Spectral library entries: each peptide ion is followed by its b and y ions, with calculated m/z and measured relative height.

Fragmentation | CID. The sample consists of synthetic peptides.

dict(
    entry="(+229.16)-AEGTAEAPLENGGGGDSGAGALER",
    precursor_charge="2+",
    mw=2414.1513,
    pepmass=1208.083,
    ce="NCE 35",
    peaks=[
    (417.246,1,"y3"),
    (430.250,11,"b2"),
    (487.271,5,"b3"),
    (488.283,2,"y4"),
    (545.304,3,"y5"),
    (588.319,11,"b4"),
    (616.341,3,"y6"),
    (659.356,18,"b5"),
    (673.363,4,"y7"),
    (673.800,2,"y15++"),
    (760.395,100,"y8"),
    (778.869,1,"y17++"),
    (788.399,62,"b6"),
    (859.436,63,"b7"),
    (875.422,2,"y9"),
    (878.908,1,"y19++"),
    (932.443,3,"y10"),
    (956.489,3,"b8"),
    (989.465,3,"y11"),
    (1046.486,8,"y12"),
    (1069.573,9,"b9"),
    (1103.508,15,"y13"),
    (1198.615,22,"b10"),
    (1217.551,12,"y14"),
    (1312.658,12,"b11"),
    (1346.593,8,"y15"),
    (1369.680,4,"b12"),
    (1426.701,3,"b13"),
    (1459.677,3,"y16"),
    (1483.723,3,"b14"),
    (1540.744,8,"b15"),
    (1556.730,54,"y17"),
    (1627.767,40,"y18"),
    (1655.771,48,"b16"),
    (1742.803,2,"b17"),
    (1756.810,7,"y19"),
    (1799.824,1,"b18"),
    (1827.847,5,"y20"),
    (1870.862,2,"b19"),
    (1928.894,2,"y21"),
    (1985.916,9,"y22"),
    (1998.920,1,"b21")
]
)

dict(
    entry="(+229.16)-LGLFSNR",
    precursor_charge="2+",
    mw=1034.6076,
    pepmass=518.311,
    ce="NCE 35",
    peaks=[
    (175.119,28,"y1"),
    (289.162,5,"y2"),
    (343.254,51,"b1"),
    (376.194,9,"y3"),
    (400.276,36,"b2"),
    (513.360,34,"b3"),
    (523.262,10,"y4"),
    (636.346,10,"y5"),
    (660.428,83,"b4"),
    (693.368,100,"y6"),
    (747.460,45,"b5"),
    (861.503,62,"b6")
]
)

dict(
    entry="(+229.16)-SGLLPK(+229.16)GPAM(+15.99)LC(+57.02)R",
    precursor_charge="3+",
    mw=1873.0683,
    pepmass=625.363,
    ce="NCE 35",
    peaks=[
    (317.202,9,"b1"),
    (335.150,3,"y2"),
    (374.224,5,"b2"),
    (382.183,3,"y6++"),
    (448.234,5,"y3"),
    (487.308,42,"b3"),
    (527.855,100,"b6++"),
    (556.366,52,"b7++"),
    (589.323,55,"y8++"),
    (595.269,37,"y4"),
    (600.392,78,"b4"),
    (637.849,66,"y9++"),
    (640.411,30,"b9++"),
    (666.306,1,"y5"),
    (694.391,15,"y10++"),
    (697.445,2,"b5"),
    (713.928,21,"b10++"),
    (750.933,4,"y11++"),
    (763.359,6,"y6"),
    (770.470,26,"b11++"),
    (779.444,22,"y12++"),
    (820.380,15,"y7"),
    (850.486,31,"b12++"),
    (1054.703,3,"b6"),
    (1274.691,2,"y9")
]
)

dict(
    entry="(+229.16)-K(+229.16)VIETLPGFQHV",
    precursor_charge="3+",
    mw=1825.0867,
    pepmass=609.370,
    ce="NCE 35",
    peaks=[
    (255.145,9,"y2"),
    (294.218,2,"b1++"),
    (342.677,1,"y6++"),
    (343.752,3,"b2++"),
    (400.294,5,"b3++"),
    (464.815,7,"b4++"),
    (515.339,15,"b5++"),
    (570.806,52,"y10++"),
    (571.881,54,"b6++"),
    (587.428,2,"b1"),
    (620.407,1,"b7++"),
    (648.918,22,"b8++"),
    (684.346,10,"y6"),
    (722.452,29,"b9++"),
    (786.482,100,"b10++"),
    (799.581,1,"b3"),
    (928.623,1,"b4"),
    (1027.521,1,"y9"),
    (1029.671,2,"b5"),
    (1142.755,11,"b6")
]
)

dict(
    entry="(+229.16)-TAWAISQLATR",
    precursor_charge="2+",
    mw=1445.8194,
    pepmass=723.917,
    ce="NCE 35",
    peaks=[
    (276.167,3,"y2"),
    (331.218,40,"b1"),
    (347.204,5,"y3"),
    (402.255,54,"b2"),
    (460.288,8,"y4"),
    (588.334,67,"b3"),
    (659.371,90,"b4"),
    (675.378,54,"y6"),
    (772.456,63,"b5"),
    (788.462,52,"y7"),
    (859.488,100,"b6"),
    (987.546,26,"b7"),
    (1045.579,82,"y9"),
    (1100.630,23,"b8"),
    (1116.616,69,"y10"),
    (1171.667,16,"b9"),
    (1272.715,16,"b10")
]
)

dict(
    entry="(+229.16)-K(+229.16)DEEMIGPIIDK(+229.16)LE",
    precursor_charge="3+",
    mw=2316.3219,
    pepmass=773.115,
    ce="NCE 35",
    peaks=[
    (294.218,2,"b1++"),
    (351.731,34,"b2++"),
    (416.252,15,"b3++"),
    (480.774,49,"b4++"),
    (528.829,10,"y7++"),
    (546.294,100,"b5++"),
    (557.339,4,"y8++"),
    (587.428,3,"b1"),
    (602.836,78,"b6++"),
    (613.882,3,"y9++"),
    (618.402,43,"y3"),
    (631.347,94,"b7++"),
    (679.873,15,"b8++"),
    (702.455,7,"b2"),
    (733.429,39,"y4"),
    (736.415,25,"b9++"),
    (792.957,13,"b10++"),
    (831.498,3,"b3"),
    (846.513,43,"y5"),
    (850.471,48,"b11++"),
    (959.597,9,"y6"),
    (960.540,11,"b4"),
    (1029.100,2,"b12++"),
    (1056.650,40,"y7"),
    (1091.581,21,"b5"),
    (1113.672,63,"y8"),
    (1204.665,22,"b6"),
    (1226.756,10,"y9"),
    (1261.686,20,"b7"),
    (1357.796,5,"y10"),
    (1358.739,3,"b8"),
    (1471.823,1,"b9"),
    (1486.839,2,"y11"),
    (1615.881,5,"y12")
]
)

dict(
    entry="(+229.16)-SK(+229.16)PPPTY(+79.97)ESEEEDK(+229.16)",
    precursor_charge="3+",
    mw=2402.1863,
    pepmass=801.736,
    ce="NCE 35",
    peaks=[
    (246.155,15,"y2++"),
    (310.676,2,"y3++"),
    (317.202,23,"b1"),
    (337.734,37,"b2++"),
    (375.198,4,"y4++"),
    (376.276,61,"y1"),
    (386.260,7,"b3++"),
    (434.786,6,"b4++"),
    (439.719,20,"y5++"),
    (483.235,3,"y6++"),
    (491.303,18,"y2"),
    (533.837,13,"b6++"),
    (547.756,4,"y7++"),
    (620.345,26,"y3"),
    (655.352,18,"b7++"),
    (669.271,4,"y8++"),
    (674.460,100,"b2"),
    (719.795,33,"y9++"),
    (749.388,51,"y4"),
    (763.389,80,"b9++"),
    (768.321,18,"y10++"),
    (771.513,60,"b3"),
    (816.848,14,"y11++"),
    (827.910,9,"b10++"),
    (865.374,91,"y12++"),
    (868.566,6,"b4"),
    (878.430,12,"y5"),
    (892.431,23,"b11++"),
    (956.953,21,"b12++"),
    (965.462,35,"y6"),
    (1014.466,52,"b13++"),
    (1044.003,7,"y13++"),
    (1066.666,4,"b6"),
    (1094.505,13,"y7"),
    (1309.696,1,"b7"),
    (1337.535,5,"y8"),
    (1535.635,4,"y10"),
    (1632.688,7,"y11"),
    (1729.741,12,"y12")
]
)

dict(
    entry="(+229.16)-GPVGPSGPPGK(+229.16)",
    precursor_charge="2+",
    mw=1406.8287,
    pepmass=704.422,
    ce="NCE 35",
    peaks=[
    (287.192,25,"b1"),
    (376.276,16,"y1"),
    (384.244,6,"b2"),
    (433.297,12,"y2"),
    (434.758,6,"y7++"),
    (463.269,16,"y8++"),
    (483.313,70,"b3"),
    (512.803,8,"y9++"),
    (530.350,30,"y3"),
    (540.334,87,"b4"),
    (561.329,43,"y10++"),
    (627.403,100,"y4"),
    (637.387,6,"b5"),
    (684.424,59,"y5"),
    (724.419,30,"b6"),
    (771.456,14,"y6"),
    (781.441,71,"b7"),
    (868.509,91,"y7"),
    (878.493,7,"b8"),
    (925.530,89,"y8"),
    (975.546,5,"b9"),
    (1024.599,6,"y9"),
    (1032.568,12,"b10"),
    (1121.652,28,"y10")
]
)

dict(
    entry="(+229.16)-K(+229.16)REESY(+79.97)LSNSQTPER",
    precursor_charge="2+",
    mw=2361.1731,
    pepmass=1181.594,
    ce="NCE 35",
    peaks=[
    (401.214,23,"y3"),
    (502.262,11,"y4"),
    (587.428,18,"b1"),
    (630.321,12,"y5"),
    (681.290,2,"y11++"),
    (717.353,21,"y6"),
    (743.529,43,"b2"),
    (766.400,2,"b8++"),
    (831.396,21,"y7"),
    (866.937,2,"b10++"),
    (872.572,71,"b3"),
    (888.383,2,"y14++"),
    (918.428,28,"y8"),
    (930.966,3,"b11++"),
    (981.490,8,"b12++"),
    (1001.614,100,"b4"),
    (1030.017,3,"b13++"),
    (1031.512,25,"y9"),
    (1088.646,16,"b5"),
    (1094.538,74,"b14++"),
    (1274.541,8,"y10"),
    (1331.676,5,"b6"),
    (1361.573,51,"y11"),
    (1444.760,14,"b7"),
    (1490.616,5,"y12"),
    (1531.792,3,"b8"),
    (1619.658,6,"y13"),
    (1645.835,12,"b9"),
    (1732.867,1,"b10"),
    (1775.760,6,"y14"),
    (1860.926,10,"b11"),
    (1961.973,9,"b12")
]
)

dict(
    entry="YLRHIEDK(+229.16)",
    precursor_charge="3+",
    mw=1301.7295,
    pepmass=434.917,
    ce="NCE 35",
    peaks=[
    (217.132,2,"b3++"),
    (246.155,3,"y2++"),
    (277.155,21,"b2"),
    (285.661,10,"b4++"),
    (342.203,37,"b5++"),
    (367.218,21,"y4++"),
    (376.276,49,"y1"),
    (406.724,97,"b6++"),
    (464.238,27,"b7++"),
    (491.303,88,"y2"),
    (513.798,73,"y6++"),
    (570.315,100,"b4"),
    (620.345,64,"y3"),
    (683.399,11,"b5"),
    (733.429,3,"y4"),
    (812.441,2,"b6")
]
)

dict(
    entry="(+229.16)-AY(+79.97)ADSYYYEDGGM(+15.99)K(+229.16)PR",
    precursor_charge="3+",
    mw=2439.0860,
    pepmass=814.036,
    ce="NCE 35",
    peaks=[
    (272.172,5,"y2"),
    (301.207,6,"b1"),
    (315.218,2,"y3++"),
    (417.247,1,"y5++"),
    (445.758,100,"y6++"),
    (503.271,10,"y7++"),
    (544.237,3,"b2"),
    (567.792,3,"y8++"),
    (615.274,4,"b3"),
    (629.430,3,"y3"),
    (649.324,8,"y9++"),
    (730.301,77,"b4"),
    (776.465,3,"y4"),
    (817.333,3,"b5"),
    (833.486,2,"y5"),
    (855.903,51,"y12++"),
    (890.508,8,"y6"),
    (913.417,3,"y13++"),
    (948.935,4,"y14++"),
    (980.396,10,"b6"),
    (1005.535,5,"y7"),
    (1070.450,13,"y15++"),
    (1084.968,11,"b14++"),
    (1133.494,11,"b15++"),
    (1134.578,14,"y8"),
    (1143.460,33,"b7"),
    (1297.641,3,"y9"),
    (1306.523,5,"b8"),
    (1435.566,8,"b9"),
    (1550.593,50,"b10")
]
)

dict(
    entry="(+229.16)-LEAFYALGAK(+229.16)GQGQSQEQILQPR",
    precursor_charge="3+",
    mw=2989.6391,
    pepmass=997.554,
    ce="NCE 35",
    peaks=[
    (313.703,2,"y5++"),
    (343.254,10,"b1"),
    (400.230,13,"y3"),
    (472.297,32,"b2"),
    (513.314,17,"y4"),
    (543.334,29,"b3"),
    (626.398,12,"y5"),
    (690.402,34,"b4"),
    (754.457,36,"y6"),
    (761.955,74,"b10++"),
    (790.466,21,"b11++"),
    (853.466,33,"b5"),
    (854.495,73,"b12++"),
    (883.500,29,"y7"),
    (913.508,37,"y14++"),
    (924.503,52,"b6"),
    (947.035,43,"b14++"),
    (949.026,28,"y15++"),
    (977.537,56,"y16++"),
    (1011.558,12,"y8"),
    (1034.079,31,"y17++"),
    (1037.587,33,"b7"),
    (1054.581,21,"b16++"),
    (1069.598,46,"y18++"),
    (1094.608,18,"b8"),
    (1098.590,29,"y9"),
    (1119.102,52,"b17++"),
    (1151.129,50,"y19++"),
    (1165.646,16,"b9"),
    (1183.131,57,"b18++"),
    (1224.663,47,"y20++"),
    (1226.649,10,"y10"),
    (1239.673,49,"b19++"),
    (1260.182,80,"y21++"),
    (1283.670,34,"y11"),
    (1296.215,68,"b20++"),
    (1324.703,80,"y22++"),
    (1360.245,100,"b21++"),
    (1408.771,37,"b22++"),
    (1411.729,12,"y12"),
    (1468.750,48,"y13"),
    (1522.903,9,"b10"),
    (1707.983,1,"b12"),
    (1765.005,4,"b13"),
    (1826.008,6,"y14"),
    (1893.063,2,"b14"),
    (1897.045,1,"y15"),
    (1954.067,6,"y16")
]
)

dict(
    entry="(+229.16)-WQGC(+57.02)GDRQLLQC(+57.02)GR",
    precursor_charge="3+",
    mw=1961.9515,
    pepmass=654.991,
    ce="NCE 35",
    peaks=[
    (232.140,3,"y2"),
    (392.171,7,"y3"),
    (416.250,9,"b1"),
    (437.732,1,"y7++"),
    (515.782,100,"y8++"),
    (520.230,15,"y4"),
    (544.308,13,"b2"),
    (545.258,34,"b7++"),
    (573.296,4,"y9++"),
    (601.330,22,"b3"),
    (601.807,18,"y10++"),
    (609.288,15,"b8++"),
    (633.314,82,"y5"),
    (665.830,21,"b9++"),
    (681.822,1,"y11++"),
    (710.333,13,"y12++"),
    (722.372,32,"b10++"),
    (746.398,10,"y6"),
    (761.360,7,"b4"),
    (774.362,21,"y13++"),
    (786.401,34,"b11++"),
    (818.382,4,"b5"),
    (866.416,12,"b12++"),
    (874.456,19,"y7"),
    (894.927,21,"b13++"),
    (933.409,44,"b6"),
    (1030.557,1,"y8")
]
)

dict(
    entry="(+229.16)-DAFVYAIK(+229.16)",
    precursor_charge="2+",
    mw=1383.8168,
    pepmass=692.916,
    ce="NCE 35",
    peaks=[
    (345.197,21,"b1"),
    (376.276,100,"y1"),
    (416.234,23,"b2"),
    (485.302,2,"y6++"),
    (489.360,40,"y2"),
    (520.821,3,"y7++"),
    (560.397,37,"y3"),
    (563.303,38,"b3"),
    (662.371,47,"b4"),
    (723.460,46,"y4"),
    (822.529,24,"y5"),
    (825.434,24,"b5"),
    (896.472,54,"b6"),
    (969.597,32,"y6"),
    (1009.556,67,"b7"),
    (1040.634,23,"y7")
]
)